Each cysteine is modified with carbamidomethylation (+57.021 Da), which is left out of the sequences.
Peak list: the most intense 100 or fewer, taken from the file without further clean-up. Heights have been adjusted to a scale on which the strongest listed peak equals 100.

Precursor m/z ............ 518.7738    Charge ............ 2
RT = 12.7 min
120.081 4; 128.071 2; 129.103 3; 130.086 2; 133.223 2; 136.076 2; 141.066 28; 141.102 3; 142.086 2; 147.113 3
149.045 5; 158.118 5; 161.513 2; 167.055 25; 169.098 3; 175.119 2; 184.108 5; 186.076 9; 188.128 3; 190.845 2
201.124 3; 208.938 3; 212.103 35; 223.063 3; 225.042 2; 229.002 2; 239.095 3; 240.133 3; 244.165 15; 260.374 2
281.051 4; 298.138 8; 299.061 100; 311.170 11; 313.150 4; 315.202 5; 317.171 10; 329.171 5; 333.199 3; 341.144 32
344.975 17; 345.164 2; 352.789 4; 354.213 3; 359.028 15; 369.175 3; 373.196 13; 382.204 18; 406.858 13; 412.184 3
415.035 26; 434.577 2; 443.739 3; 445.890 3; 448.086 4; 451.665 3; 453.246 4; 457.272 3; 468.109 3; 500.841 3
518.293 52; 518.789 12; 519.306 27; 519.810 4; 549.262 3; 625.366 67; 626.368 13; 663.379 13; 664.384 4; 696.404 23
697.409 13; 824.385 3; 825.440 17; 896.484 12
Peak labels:
- 147.11: y1 +K
- 244.17: y2 +P
- 315.20: y3 +A
- 457.27: y5 +AA
- 625.37: y7 +PA
- 696.40: y8 +A
- 825.44: y9 +E
- 896.48: y10 +A
- 141.07: b1 +[Carbamyl]-P
- 212.10: b2 +A
- 341.14: b3 +E
- 412.18: b4 +A
- 129.10: y1-H2O
- 130.09: y1-NH3
- 184.11: a2
- 313.15: a3
- 240.13: internal APA
- 298.14: internal EAP
- 311.17: internal APAA
- 369.18: internal AEAP
- 626.37: y7 13C
- 697.41: y8 13C
First choice: [Carbamyl]-PAEAPAAAAPK, 99%
Modified residues: carbamylation on the N-terminus
Formula: C45H73N13O15
Monoisotopic mass: 1035.5349 Da
Share of listed intensity explained: 40%
Cleavages seen: 8 of 10
Protein: Dihydrolipoyllysine-residue succinyltransferase component of 2-oxoglutarate dehydrogenase complex, mitochondrial (DLST, P36957)
Organism: Homo sapiens
Residues the ladder does not order: P5-A6

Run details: This one is from Homo sapiens. Digested with trypsin. Fragmentation was carried out by HCD.